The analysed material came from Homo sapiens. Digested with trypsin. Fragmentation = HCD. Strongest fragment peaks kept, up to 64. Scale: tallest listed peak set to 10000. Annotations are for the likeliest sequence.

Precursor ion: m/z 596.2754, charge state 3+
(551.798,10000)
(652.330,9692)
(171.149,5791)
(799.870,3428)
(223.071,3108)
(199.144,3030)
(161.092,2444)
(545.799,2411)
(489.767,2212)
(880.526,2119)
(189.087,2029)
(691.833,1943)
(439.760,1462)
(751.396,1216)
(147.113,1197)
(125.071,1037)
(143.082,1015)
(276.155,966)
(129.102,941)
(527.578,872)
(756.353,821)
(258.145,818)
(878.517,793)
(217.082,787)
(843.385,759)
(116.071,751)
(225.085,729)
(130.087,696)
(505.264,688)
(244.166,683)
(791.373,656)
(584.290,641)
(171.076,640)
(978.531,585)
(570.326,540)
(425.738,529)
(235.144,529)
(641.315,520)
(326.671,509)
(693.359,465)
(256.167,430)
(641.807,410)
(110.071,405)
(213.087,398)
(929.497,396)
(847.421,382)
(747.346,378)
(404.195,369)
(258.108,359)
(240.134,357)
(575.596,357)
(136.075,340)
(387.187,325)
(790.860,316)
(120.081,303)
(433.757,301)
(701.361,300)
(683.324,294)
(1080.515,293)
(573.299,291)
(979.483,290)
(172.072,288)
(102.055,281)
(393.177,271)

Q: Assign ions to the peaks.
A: {"102.055": "imm. E", "129.102": "y1-H2O", "130.087": "y1-NH3", "147.113": "y1", "161.092": "a2", "171.076": "b2-H2O", "189.087": "b2", "258.108": "b3-H2O", "258.145": "y2-H2O", "276.155": "y2", "387.187": "y3-H2O", "584.290": "y10^2+", "641.315": "y11^2+", "683.324": "y12-NH3^2+", "691.833": "y12^2+", "747.346": "y13-H2O^2+", "756.353": "y13^2+", "790.860": "y14-H2O^2+", "799.870": "y14^2+", "843.385": "y15^2+", "979.483": "y8"}

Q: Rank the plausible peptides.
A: TSSETNSTTSRVMEEK
Probability: 99%